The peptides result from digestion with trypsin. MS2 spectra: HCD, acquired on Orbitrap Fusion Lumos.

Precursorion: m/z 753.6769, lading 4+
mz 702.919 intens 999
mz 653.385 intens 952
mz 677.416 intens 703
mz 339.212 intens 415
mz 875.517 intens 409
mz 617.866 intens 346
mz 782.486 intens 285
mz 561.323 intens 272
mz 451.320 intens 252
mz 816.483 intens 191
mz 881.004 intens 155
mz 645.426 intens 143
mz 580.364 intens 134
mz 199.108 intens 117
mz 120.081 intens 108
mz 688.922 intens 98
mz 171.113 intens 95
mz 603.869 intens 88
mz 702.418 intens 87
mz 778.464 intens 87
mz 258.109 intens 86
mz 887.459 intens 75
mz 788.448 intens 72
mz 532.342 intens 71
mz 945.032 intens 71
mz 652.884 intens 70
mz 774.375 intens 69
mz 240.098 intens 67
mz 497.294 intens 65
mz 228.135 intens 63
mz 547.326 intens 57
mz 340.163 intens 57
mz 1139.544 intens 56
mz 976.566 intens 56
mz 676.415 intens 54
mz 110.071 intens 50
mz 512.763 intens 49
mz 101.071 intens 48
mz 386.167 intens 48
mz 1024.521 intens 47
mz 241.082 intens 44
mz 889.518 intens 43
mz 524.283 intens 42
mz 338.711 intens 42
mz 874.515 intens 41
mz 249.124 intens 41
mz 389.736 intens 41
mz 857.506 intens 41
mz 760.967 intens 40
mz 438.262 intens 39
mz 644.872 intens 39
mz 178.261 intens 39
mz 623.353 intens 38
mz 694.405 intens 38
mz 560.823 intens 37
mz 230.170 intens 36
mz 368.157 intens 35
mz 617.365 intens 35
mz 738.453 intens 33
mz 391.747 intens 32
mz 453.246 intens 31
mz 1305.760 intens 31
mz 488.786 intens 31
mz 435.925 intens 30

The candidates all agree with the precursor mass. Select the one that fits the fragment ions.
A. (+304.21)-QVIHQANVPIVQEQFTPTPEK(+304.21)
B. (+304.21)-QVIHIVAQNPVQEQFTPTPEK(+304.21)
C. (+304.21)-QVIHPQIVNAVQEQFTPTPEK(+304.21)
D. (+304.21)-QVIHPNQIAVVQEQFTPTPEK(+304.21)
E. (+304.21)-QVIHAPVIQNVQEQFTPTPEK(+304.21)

Choice D ((+304.21)-QVIHPNQIAVVQEQFTPTPEK(+304.21)). Number of matched b and y ions: 18 for A, 18 for B, 18 for C, 23 for D and 18 for E.

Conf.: almost certain, 99%
Fragment matches: 451.320 (y1), 580.364 (y2), 677.416 (y3), 339.212 (y3++), 778.464 (y4), 389.736 (y4++), 875.517 (y5), 438.262 (y5++), 976.566 (y6), 488.786 (y6++), 532.342 (b2), 645.426 (b3), 782.486 (b4), 391.747 (b4++), 497.294 (b6++), 561.323 (b7++), 617.866 (b8++), 1305.760 (b9), 653.385 (b9++), 702.919 (b10++), 816.483 (b12++), 881.004 (b13++), 945.032 (b14++), 857.506 (y5-H2O), 644.872 (b9-NH3++), 694.405 (b10-NH3++), 171.113 (internal-AV), 199.108 (internal-TP), 228.135 (internal-VQ), 240.098 (internal-QE-H2O), 249.124 (internal-FT), 258.109 (internal-QE), 340.163 (internal-PNQ), 368.157 (internal-QEQ-H2O), 386.167 (internal-QEQ), 453.246 (internal-PNQI), 524.283 (internal-PNQIA), 623.353 (internal-PNQIAV), 101.071 (imm. Q), 110.071 (imm. H), 120.081 (imm. F)